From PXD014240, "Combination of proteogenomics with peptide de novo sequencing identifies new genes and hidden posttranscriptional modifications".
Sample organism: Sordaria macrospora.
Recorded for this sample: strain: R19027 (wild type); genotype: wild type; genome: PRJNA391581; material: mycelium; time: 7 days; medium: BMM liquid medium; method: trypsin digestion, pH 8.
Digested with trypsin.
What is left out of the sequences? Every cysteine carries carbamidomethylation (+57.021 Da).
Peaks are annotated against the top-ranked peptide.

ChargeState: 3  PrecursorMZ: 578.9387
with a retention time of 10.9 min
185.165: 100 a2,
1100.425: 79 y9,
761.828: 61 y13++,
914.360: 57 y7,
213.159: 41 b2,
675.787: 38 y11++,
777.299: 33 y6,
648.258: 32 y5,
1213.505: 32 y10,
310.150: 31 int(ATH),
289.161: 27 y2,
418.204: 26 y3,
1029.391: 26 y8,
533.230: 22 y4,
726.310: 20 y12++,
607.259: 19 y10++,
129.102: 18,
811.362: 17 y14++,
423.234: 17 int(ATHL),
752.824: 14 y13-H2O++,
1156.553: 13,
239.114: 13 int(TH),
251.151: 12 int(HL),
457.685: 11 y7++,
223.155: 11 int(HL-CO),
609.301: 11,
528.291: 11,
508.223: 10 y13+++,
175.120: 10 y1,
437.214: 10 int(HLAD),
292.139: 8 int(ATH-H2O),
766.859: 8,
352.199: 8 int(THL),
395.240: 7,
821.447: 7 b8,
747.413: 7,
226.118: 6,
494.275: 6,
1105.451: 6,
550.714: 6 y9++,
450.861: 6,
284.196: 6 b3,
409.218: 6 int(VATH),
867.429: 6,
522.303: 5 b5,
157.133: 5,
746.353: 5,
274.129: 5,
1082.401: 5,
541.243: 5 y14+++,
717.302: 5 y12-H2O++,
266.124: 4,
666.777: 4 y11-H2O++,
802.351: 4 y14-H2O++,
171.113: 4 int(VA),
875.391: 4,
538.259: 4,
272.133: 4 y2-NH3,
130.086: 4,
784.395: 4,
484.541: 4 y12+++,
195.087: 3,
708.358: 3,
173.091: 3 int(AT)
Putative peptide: IVATHLADHEDDENR (confident, 99%)
Bonds covered: 14 of 14; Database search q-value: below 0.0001; Species: Sordaria macrospora; Measured neutral mass: 1733.794 Da